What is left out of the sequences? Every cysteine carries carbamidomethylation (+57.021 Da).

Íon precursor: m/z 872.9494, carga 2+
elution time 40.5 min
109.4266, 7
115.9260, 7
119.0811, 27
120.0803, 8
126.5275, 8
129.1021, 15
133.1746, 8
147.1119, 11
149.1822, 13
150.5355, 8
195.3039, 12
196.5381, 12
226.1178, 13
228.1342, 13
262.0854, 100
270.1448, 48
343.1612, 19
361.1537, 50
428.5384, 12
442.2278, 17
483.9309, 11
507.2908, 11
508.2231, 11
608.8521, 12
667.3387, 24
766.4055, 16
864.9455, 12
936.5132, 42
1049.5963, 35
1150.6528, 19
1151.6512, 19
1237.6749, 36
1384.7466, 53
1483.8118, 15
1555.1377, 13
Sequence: TCVFSTLGIVNKYDK [confident]
Modified residues: only the fixed ones
Theoretical neutral mass: 1743.8866 Da
Precursor error: -1.3 ppm
Bond coverage: 9 of 14
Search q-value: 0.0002
Termini: one end was not made by the enzyme
Order not fixed by the main ion series: T1-C2, G8-I9, N11-D14
Labelled peaks: y1+ (147.11), y5+ (667.34), y6+ (766.41), y8+ (936.51), y9+ (1049.60), y10+ (1150.65), y11+ (1237.67), y12+ (1384.75), y13+ (1483.81), b2+ (262.09), b3+ (361.15), b4+ (508.22), y1-H2O+ (129.10), imm F (120.08), y10+ isotope (1151.65)

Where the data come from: The sample originates from Prevotella intermedia ATCC 25611 = DSM 20706. Recorded for this sample: strain: ATCC 25611. The digestion used trypsin. The measurements were made on Orbitrap Fusion Lumos.